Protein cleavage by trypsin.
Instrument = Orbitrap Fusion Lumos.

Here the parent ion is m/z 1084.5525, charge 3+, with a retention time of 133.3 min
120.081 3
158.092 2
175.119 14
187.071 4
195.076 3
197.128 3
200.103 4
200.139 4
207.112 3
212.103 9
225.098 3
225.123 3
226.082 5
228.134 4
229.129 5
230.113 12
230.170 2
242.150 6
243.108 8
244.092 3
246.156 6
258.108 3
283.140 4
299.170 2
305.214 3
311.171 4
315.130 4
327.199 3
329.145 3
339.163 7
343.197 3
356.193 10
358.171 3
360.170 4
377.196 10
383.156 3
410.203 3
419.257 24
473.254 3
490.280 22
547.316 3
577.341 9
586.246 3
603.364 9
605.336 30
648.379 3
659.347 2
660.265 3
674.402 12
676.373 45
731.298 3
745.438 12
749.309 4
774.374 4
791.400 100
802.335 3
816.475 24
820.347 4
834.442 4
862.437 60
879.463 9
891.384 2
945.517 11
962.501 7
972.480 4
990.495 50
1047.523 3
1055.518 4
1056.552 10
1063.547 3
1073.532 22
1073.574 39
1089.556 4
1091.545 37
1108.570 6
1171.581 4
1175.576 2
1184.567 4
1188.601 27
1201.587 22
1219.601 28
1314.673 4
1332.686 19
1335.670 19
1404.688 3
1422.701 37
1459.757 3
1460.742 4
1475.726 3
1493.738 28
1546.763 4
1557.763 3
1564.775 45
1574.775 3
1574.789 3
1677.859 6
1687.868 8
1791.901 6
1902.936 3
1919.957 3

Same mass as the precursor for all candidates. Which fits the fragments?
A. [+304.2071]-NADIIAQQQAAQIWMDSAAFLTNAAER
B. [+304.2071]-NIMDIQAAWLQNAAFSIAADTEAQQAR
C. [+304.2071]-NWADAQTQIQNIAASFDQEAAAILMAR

Answer: C

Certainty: 99%
Marked peaks: immonium F = 120.081, y1-17 = 158.092, y1 = 175.119, int. AD = 187.071, int. AQ = 200.103, int. NI-28 = 200.139, int. QT-18 = 212.103, int. NI = 228.134, y2-17 = 229.129, int. QT = 230.113, int. QI = 242.150, int. QN = 243.108, int. DQ = 244.092, y2 = 246.156, int. QE = 258.108, int. NIA = 299.170, cleaved tag = 305.214, int. DAQ = 315.130, int. QEA = 329.145, int. TQI = 343.197, int. IQN = 356.193, int. QTQ = 358.171, y3-17 = 360.170, y3 = 377.196, b1 = 419.257, y4 = 490.280, a2 = 577.341, y5 = 603.364, b2 = 605.336, a3 = 648.379, b3-17 = 659.347, y6 = 674.402, b3 = 676.373, y7 = 745.438, b4-17 = 774.374, b4 = 791.400, y8 = 816.475, a5 = 834.442, b5 = 862.437, y9 = 945.517, a6 = 962.501, b6-18 = 972.480, b6 = 990.495, y10-17 = 1056.552, a7 = 1063.547, b7-18 = 1073.532, y10 = 1073.574, b7 = 1091.545, y11-17 = 1171.581, y11 = 1188.601, b8-18 = 1201.587, b8 = 1219.601, b9-18 = 1314.673, b9 = 1332.686, y12 = 1335.670, y13-18 = 1404.688, y13 = 1422.701, b10 = 1460.742, y14-18 = 1475.726, y14 = 1493.738, y15-18 = 1546.763, b11-17 = 1557.763, y15 = 1564.775, b11 = 1574.789, y16 = 1677.859, b12 = 1687.868, y17 = 1791.901, y18-17 = 1902.936, y18 = 1919.957